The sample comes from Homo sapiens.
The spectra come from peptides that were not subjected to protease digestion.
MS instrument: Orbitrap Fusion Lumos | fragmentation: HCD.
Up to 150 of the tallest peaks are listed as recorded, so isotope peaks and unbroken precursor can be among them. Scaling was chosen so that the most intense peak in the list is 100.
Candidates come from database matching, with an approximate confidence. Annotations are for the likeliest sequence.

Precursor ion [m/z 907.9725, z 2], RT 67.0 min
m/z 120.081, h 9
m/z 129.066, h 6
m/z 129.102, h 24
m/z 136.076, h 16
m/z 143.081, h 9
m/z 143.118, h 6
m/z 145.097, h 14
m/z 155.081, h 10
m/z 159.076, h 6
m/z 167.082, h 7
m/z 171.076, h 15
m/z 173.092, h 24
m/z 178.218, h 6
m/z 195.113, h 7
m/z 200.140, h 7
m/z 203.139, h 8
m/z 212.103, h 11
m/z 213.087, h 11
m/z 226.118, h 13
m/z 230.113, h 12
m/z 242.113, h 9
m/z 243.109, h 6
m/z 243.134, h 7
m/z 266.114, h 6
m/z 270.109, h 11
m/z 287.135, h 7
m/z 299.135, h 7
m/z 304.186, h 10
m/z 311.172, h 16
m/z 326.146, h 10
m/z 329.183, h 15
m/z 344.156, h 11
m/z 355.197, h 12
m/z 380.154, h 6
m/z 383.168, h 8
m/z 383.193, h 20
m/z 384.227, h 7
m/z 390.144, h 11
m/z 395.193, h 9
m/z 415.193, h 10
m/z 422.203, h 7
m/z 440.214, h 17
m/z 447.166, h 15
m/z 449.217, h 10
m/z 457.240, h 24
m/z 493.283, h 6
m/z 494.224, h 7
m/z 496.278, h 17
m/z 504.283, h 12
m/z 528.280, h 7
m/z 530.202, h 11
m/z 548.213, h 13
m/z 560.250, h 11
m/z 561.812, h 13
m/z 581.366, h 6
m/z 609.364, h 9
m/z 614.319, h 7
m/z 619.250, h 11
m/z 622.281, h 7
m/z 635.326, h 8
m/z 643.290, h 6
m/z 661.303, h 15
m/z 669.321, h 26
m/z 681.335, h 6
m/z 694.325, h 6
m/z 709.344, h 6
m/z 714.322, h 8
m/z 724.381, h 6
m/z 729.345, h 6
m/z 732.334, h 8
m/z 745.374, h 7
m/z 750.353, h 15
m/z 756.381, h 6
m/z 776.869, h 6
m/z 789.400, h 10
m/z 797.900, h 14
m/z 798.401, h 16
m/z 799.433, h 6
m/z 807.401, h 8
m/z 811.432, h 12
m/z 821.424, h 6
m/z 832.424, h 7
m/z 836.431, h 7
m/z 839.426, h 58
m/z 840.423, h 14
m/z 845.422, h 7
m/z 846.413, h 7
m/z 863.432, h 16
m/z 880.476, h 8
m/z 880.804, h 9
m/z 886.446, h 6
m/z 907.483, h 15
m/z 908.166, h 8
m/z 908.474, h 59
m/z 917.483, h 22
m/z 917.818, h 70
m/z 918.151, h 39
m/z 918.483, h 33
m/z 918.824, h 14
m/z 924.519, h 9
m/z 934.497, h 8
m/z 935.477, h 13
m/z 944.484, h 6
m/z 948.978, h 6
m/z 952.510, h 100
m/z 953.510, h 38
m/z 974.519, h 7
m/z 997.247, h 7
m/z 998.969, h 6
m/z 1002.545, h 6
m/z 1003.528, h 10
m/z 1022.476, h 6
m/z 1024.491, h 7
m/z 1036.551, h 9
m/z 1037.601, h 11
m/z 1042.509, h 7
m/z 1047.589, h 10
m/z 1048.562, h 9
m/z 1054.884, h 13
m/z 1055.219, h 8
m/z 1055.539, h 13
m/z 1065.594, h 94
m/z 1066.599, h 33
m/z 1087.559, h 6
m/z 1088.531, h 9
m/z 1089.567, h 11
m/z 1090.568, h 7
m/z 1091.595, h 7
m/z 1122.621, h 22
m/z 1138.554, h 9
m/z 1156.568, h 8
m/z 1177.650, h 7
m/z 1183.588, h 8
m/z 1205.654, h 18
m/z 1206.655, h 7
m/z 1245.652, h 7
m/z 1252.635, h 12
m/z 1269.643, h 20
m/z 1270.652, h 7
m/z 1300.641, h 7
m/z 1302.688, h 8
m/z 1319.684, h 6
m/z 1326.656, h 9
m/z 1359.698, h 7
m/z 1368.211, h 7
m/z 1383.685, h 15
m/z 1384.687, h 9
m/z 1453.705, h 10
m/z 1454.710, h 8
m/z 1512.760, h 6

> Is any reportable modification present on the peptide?
Yes. Modification entry: oxidation on M12.

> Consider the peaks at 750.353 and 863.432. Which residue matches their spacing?
Observed difference: 113.079. Matching residue: leucine or isoleucine (L/I). Residue mass: 113.084.

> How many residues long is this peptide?
It has 18 residues.

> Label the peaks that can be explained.
m/z 203.139: y2
m/z 304.186: y3
m/z 750.353: y8
m/z 863.432: y9
m/z 200.140: b2
m/z 329.183: b3
m/z 457.240: b4
m/z 669.321: b6
m/z 839.426: b8
m/z 952.510: b9
m/z 1065.594: b10
m/z 1122.621: b11
m/z 561.812: b11^2
m/z 1269.643: b12
m/z 635.326: b12^2
m/z 1326.656: b13
m/z 1383.685: b14
m/z 756.381: b15^2
m/z 528.280: y6-H2O
m/z 732.334: y8-H2O
m/z 799.433: y9-CH4SO
m/z 845.422: y9-H2O
m/z 846.413: y9-NH3
m/z 311.172: b3-H2O
m/z 440.214: b4-NH3
m/z 821.424: b8-H2O
m/z 934.497: b9-H2O
m/z 935.477: b9-NH3
m/z 1047.589: b10-H2O
m/z 1048.562: b10-NH3
m/z 1205.654: b12-CH4SO
m/z 1252.635: b12-NH3
m/z 797.900: b16-H2O^2
m/z 798.401: b16-NH3^2
m/z 811.432: a8
m/z 924.519: a9
m/z 1037.601: a10
m/z 145.097: int. TA-CO
m/z 155.081: int. TA-H2O
m/z 173.092: int. TA
m/z 212.103: int. QT-H2O
m/z 213.087: int. PD
m/z 226.118: int. QP
m/z 230.113: int. QT
m/z 243.109: int. GGQ
m/z 270.109: int. PDG
m/z 287.135: int. GQT
m/z 344.156: int. GGQT
m/z 383.193: int. PDGL
m/z 390.144: int. M(+15.99)GGQ
m/z 496.278: int. PDGLI
m/z 609.364: int. PDGLIL
m/z 840.423: b8 iso1
m/z 953.510: b9 iso1
m/z 1066.599: b10 iso1
m/z 1206.655: b12-CH4SO iso1
m/z 1270.652: b12 iso1
m/z 1384.687: b14 iso1

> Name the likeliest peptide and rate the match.
KAEQPDGLILGM(+15.99)GGQTAL, 0.99

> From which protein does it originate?
Carbamoyl-phosphate synthase [ammonia], mitochondrial (CPS1, P31327), residues 497 to 514.

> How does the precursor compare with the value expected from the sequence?
theoretical_mz=907.9695; error=+3.3 ppm.

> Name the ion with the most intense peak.
m/z 952.510 is labelled b9, which refers to the first 9 residues (KAEQPDGLI), charge 1+.